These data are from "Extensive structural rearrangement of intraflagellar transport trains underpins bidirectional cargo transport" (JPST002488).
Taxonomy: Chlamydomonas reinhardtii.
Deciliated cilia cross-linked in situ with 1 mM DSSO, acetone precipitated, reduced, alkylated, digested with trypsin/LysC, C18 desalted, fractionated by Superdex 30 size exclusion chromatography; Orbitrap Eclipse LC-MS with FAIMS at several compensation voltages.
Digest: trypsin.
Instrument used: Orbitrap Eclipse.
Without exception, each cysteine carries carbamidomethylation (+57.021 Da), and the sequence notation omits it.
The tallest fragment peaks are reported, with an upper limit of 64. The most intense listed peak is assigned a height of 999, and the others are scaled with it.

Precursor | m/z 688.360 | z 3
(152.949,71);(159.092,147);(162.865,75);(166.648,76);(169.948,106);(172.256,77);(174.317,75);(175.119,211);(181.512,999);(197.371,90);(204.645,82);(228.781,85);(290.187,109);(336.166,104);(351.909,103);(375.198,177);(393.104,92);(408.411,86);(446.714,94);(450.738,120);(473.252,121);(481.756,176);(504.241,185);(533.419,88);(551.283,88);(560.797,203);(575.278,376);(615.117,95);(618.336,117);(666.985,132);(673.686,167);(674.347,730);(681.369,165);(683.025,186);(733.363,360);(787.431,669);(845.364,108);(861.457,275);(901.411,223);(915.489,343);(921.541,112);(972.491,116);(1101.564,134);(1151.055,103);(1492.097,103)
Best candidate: ARYNLDKTWQLVAEAER, 99%
Modified residues: none | Calculated mass: 2062.0596 Da | Explained intensity: 48% | Bond coverage: 11 of 16 | Neutral mass: 2062.058 Da | Stretches of unproven order: A1-L5, A15-E16
Matched peaks: 175.12 y1 +R, 375.20 y3 +AE, 504.24 y4 +E, 575.28 y5 +A, 674.35 y6 +V, 787.43 y7 +L, 915.49 y8 +Q, 1101.56 y9 +W, 551.28 y9++, 618.34 b5, 733.36 b6 +D, 861.46 b7 +K, 481.76 b8++ +T, 159.09 imm W